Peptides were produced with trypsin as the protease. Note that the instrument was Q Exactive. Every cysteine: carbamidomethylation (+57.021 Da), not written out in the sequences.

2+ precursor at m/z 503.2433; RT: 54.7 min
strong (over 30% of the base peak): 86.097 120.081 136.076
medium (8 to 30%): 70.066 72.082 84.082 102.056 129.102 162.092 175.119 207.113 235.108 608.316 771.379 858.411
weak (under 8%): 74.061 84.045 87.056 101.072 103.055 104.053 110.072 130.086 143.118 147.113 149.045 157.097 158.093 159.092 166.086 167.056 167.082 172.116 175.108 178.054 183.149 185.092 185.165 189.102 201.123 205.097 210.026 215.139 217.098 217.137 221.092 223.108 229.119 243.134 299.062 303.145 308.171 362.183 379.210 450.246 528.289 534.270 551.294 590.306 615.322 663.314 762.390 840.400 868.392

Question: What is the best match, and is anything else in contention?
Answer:
  FSYGTAGFR, 0.99

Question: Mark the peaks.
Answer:
- immonium T, 74.061
- immonium F, 120.081
- immonium Y, 136.076
- y1-NH3, 158.093
- y1, 175.119
- internal GF, 205.097
- a2, 207.113
- b2-H2O, 217.098
- internal YG, 221.092
- b2, 235.108
- y3-NH3, 362.183
- y3, 379.210
- y4, 450.246
- y5-NH3, 534.270
- y5, 551.294
- y6-H2O, 590.306
- y6, 608.316
- y7, 771.379
- y8-H2O, 840.400
- y8, 858.411